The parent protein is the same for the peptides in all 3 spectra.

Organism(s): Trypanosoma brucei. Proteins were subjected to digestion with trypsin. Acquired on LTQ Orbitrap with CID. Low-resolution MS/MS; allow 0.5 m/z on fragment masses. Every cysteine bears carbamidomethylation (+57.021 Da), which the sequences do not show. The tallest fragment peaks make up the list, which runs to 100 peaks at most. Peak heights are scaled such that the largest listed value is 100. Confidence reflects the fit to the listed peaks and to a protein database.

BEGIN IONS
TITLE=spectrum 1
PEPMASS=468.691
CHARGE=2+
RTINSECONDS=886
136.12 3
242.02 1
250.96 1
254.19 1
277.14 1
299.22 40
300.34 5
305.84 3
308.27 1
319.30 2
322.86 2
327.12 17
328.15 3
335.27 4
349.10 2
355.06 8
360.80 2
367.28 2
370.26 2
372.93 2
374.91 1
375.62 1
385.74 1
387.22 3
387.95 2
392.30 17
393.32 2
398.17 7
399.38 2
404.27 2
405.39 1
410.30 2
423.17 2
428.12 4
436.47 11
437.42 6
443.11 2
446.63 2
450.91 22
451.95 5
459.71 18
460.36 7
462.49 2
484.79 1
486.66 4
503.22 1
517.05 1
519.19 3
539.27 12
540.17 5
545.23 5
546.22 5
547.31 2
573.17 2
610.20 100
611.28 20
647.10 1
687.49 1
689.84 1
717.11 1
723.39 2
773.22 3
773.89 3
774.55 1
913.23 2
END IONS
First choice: YYAM[Oxidation]GCR, confident, 99%
Peaks accounted for: a(2) at 299.22, y(5)^2 at 305.84, b(2) at 327.12, y(2) at 335.27, y(6)^2 at 387.22, y(3) at 392.30, y(3) 13C at 393.32, b(3) at 398.17, precursor-H2O^2 at 459.71, y(4) at 539.27, y(4) 13C at 540.17, b(4) at 545.23, y(5) at 610.20, y(5) 13C at 611.28, y(6) at 773.22

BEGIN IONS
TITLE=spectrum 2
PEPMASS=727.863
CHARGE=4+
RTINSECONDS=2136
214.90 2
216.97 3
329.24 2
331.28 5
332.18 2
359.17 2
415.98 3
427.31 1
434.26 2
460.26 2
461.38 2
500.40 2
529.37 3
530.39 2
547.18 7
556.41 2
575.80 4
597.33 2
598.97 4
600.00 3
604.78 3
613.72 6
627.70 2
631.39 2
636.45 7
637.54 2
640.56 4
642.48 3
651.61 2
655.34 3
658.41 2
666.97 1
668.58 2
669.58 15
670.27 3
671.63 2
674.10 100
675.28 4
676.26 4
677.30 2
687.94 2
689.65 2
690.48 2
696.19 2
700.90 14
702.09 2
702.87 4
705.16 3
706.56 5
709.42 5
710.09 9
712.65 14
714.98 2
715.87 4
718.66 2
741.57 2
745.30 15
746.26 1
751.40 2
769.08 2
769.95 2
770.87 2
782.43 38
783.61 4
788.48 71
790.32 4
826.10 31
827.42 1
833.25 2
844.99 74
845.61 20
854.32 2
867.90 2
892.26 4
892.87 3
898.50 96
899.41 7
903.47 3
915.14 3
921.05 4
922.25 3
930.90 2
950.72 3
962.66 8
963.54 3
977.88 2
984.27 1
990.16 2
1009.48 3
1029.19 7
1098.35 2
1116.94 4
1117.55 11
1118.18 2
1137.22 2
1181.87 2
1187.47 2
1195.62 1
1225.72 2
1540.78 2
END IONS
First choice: TDCGLEPLVEGAKGEQMTAGLDGYIKR, confident, 99%
Peaks accounted for: b(2) at 216.97, y(8)^2 at 461.38, b(5) at 547.18, y(5) at 636.45, y(5) 13C at 637.54, y(20)^3 at 712.65, y(21)^3 or a(7) at 745.30, y(6) at 751.40, y(22)-H2O^3 or y(22)-NH3^3 at 782.43, y(22)^3 at 788.48, y(23)^3 at 826.10, y(24)^3 at 844.99, y(8)-H2O at 903.47, y(18)^2 at 962.66, y(21)^2 at 1117.55, y(22)^2 at 1181.87

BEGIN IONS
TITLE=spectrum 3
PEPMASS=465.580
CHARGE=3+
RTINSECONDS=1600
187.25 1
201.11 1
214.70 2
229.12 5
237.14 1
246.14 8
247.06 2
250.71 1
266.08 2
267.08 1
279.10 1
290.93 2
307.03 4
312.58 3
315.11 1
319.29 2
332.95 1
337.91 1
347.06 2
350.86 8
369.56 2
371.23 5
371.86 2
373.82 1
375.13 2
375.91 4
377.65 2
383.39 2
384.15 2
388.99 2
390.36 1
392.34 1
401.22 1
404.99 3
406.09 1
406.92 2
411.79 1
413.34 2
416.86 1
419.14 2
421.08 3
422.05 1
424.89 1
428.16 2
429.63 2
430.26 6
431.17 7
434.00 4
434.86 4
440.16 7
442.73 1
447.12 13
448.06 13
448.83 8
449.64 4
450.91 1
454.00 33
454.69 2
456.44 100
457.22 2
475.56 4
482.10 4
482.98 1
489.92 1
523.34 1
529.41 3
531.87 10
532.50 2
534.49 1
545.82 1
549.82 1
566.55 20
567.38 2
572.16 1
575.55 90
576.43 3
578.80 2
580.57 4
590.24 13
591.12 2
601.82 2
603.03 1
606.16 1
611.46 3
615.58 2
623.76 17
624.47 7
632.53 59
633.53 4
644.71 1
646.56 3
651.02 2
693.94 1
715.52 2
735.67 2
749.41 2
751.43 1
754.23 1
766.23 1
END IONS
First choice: MNSLAQLGKYNR, confident, 98%
Peaks accounted for: b(2) at 246.14, y(6)^2 at 375.91, y(9)^2 at 531.87, y(10)-H2O^2 at 566.55, y(10)^2 at 575.55, y(11)-H2O^2 or y(11)-NH3^2 at 623.76, y(11)^2 at 632.53

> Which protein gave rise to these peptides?
Fructose-bisphosphate aldolase, glycosomal (ALD, P07752).

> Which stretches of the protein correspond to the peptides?
TDCGLEPLVEGAKGEQMTAGLDGYIKR (118-144), YYAMGCR (148-154), MNSLAQLGKYNR (344-355).

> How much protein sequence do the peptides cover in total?
46/372 residues (12%).